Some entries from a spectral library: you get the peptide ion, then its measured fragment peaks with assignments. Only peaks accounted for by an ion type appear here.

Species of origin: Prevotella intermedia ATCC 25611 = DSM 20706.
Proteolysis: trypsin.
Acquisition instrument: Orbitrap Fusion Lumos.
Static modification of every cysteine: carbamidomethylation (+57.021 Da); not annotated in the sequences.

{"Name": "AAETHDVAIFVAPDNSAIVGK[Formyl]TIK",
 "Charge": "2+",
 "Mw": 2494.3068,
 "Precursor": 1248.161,
 "Mz": [110.071, 129.102, 147.113, 253.093, 260.196, 327.131, 354.142, 361.246, 414.232, 482.236, 485.200, 492.218, 510.230, 517.335, 574.356, 598.284, 607.249, 625.258, 673.425, 696.330, 706.312, 724.328, 777.354, 786.506, 795.364, 857.540, 880.452, 908.447, 944.581, 1027.523, 1055.518, 1058.623, 1154.583, 1225.621, 1252.691, 1270.700, 1341.735, 1440.805, 1587.871, 1588.876, 1700.969, 1771.994],
 "y": [8, 8, 12, 9, 6, 10, 16, 8, 6, 13, 13, 7, 18, 11, 42, 15, 7, 76, 29, 11, 7, 68, 14, 11, 100, 6, 13, 61, 11, 6, 27, 15, 25, 27, 6, 55, 50, 19, 22, 24, 14, 18],
 "ion": ["Imm-H", "y(1)-H2O", "y(1)", "int HD", "y(2)", "int PDN", "int THD", "y(3)", "int VGK[Formyl]T", "a(5)", "int PDNSA", "b(5)-H2O", "b(5)", "y(4)", "y(5)", "int PDNSAI", "b(6)-H2O", "b(6)", "y(6)", "a(7)", "b(7)-H2O", "b(7)", "b(8)-H2O", "y(7)", "b(8)", "y(8)", "a(9)", "b(9)", "y(9)", "a(10)", "b(10)", "y(10)", "b(11)", "b(12)", "y(12)-H2O", "y(12)", "y(13)", "y(14)", "y(15)", "y(15) isotope", "y(16)", "y(17)"]}
ID confidence: 0.90

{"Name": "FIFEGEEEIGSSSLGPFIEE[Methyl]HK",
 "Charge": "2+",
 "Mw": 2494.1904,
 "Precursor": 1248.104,
 "Mz": [110.071, 120.080, 129.102, 147.112, 171.113, 233.165, 259.092, 261.160, 277.118, 281.124, 284.172, 298.103, 316.114, 334.140, 408.225, 427.231, 445.157, 447.226, 463.184, 556.273, 913.480, 970.498, 981.421, 1344.683, 1401.700, 1514.787, 1643.812, 1772.857, 1958.934],
 "y": [20, 33, 40, 21, 14, 67, 12, 64, 35, 12, 24, 13, 16, 36, 16, 21, 15, 19, 21, 32, 42, 53, 15, 25, 100, 30, 21, 17, 15],
 "ion": ["Imm-H", "Imm-F", "y(1)-H2O", "y(1)", "int IG", "a(2)", "int EE", "b(2)", "int FE", "int E[Methyl]H", "y(2)", "int EGE-H2O", "int EGE", "int FEG", "b(3)", "y(3)", "int EGEE", "int IFEG", "int FEGE", "y(4)", "y(7)", "y(8)", "b(8)", "y(12)", "y(13)", "y(14)", "y(15)", "y(16)", "y(18)"]}
ID confidence: 0.90